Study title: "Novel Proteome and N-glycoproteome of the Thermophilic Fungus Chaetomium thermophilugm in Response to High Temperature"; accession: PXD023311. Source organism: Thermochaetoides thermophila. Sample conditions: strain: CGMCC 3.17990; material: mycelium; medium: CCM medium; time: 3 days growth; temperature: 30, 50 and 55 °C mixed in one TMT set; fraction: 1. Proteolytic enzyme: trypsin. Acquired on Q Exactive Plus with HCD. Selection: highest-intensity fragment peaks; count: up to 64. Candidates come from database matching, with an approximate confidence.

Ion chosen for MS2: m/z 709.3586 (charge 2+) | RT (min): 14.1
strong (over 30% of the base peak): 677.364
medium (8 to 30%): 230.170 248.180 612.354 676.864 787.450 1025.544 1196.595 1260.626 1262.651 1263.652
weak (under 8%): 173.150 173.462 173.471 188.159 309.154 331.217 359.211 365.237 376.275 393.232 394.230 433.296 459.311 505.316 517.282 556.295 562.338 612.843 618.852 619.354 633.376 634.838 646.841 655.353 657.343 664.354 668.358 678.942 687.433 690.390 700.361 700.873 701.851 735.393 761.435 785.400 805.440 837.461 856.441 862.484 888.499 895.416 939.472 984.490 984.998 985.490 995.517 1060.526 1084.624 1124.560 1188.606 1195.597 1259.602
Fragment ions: y1 +K(tmt) = 376.275, b1 +(tmt)-E = 359.211, b3 +GT = 517.282, b4 +F = 664.354, b5 +A = 735.393, b6 +C(cam) = 895.416, y2-CH4SO = 459.311, y6-H2O = 984.490, y7-CH4SO = 995.517, a1 = 331.217, precursor-CH4SO++ = 677.364, precursor-H2O++ = 700.361, tag ion = 230.170
Ranked matches:
#1 (tmt)-EGTFAC(cam)M(ox)K(tmt) | 0.90
Matched intensity: 39%
Bond coverage: 6 of 7
From protein: Putative voltage-gated protein (CTHT_0063760, G0SEH4)
Taxon: Chaetomium thermophilum
Residues whose order the peaks leave open: G2-T3
Likely co-fragmented peptide: (tmt)-YYTQAEGK(tmt), 2+, precursor 709.39. Ions: y2 = 433.296, b2 = 556.295, y3 = 562.338, y4 = 633.376, b3 = 657.343, y5 = 761.435, b4 = 785.400, b5 = 856.441, y6 = 862.484, y7 = 1025.544